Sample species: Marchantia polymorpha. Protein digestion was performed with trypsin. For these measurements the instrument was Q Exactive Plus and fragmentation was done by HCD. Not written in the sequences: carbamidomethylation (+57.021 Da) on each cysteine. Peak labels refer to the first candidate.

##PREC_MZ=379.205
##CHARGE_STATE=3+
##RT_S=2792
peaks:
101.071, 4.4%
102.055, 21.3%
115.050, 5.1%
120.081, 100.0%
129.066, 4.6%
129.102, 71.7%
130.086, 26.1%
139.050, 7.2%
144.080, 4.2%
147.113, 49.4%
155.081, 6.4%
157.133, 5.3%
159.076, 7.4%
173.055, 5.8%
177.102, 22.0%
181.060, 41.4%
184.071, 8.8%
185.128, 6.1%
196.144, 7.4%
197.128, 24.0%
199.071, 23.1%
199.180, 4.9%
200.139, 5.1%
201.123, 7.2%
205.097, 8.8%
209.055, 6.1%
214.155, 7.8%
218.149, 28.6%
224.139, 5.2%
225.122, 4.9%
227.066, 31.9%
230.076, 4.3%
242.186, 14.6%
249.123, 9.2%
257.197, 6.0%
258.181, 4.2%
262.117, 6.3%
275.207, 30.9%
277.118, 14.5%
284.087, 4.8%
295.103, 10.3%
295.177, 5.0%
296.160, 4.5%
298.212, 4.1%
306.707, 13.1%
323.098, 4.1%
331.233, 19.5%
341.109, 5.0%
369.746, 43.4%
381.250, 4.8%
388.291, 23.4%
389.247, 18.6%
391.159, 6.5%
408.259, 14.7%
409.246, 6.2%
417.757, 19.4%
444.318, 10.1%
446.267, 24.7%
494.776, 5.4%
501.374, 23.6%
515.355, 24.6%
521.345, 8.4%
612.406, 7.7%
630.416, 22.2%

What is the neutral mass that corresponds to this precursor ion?
It is 1134.593 Da, since (m/z − 1.00728) × 3 gives that value.

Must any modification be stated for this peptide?
None.

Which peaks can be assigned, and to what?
[(147.113, "y1+ +K"), (275.207, "y2+ +K"), (388.291, "y3+ +I"), (501.374, "y4+ +I"), (630.416, "y5+ +E"), (389.247, "y6++ +F"), (417.757, "y7++ +G"), (446.267, "y8++ +G"), (129.102, "y1-H2O+"), (130.086, "y1-NH3+"), (257.197, "y2-H2O+"), (258.181, "y2-NH3+"), (612.406, "y5-H2O+"), (306.707, "y5-H2O++"), (409.246, "y7-NH3++"), (494.776, "y9-H2O++"), (227.066, "b2-H2O+"), (284.087, "b3-H2O+"), (341.109, "b4-H2O+"), (102.055, "a1+"), (115.050, "internal-GG"), (173.055, "internal-DG"), (177.102, "internal-GF-CO"), (205.097, "internal-GF"), (230.076, "internal-DGG"), (242.186, "internal-IK"), (249.123, "internal-FE-CO"), (262.117, "internal-GGF"), (277.118, "internal-FE"), (391.159, "internal-GGFE"), (120.081, "imm(F)")]

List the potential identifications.
EDGGFEIIKK
Estimated confidence: 0.99

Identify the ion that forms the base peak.
The peak at m/z 120.081 belongs to imm(F), i.e. the immonium ion of phenylalanine.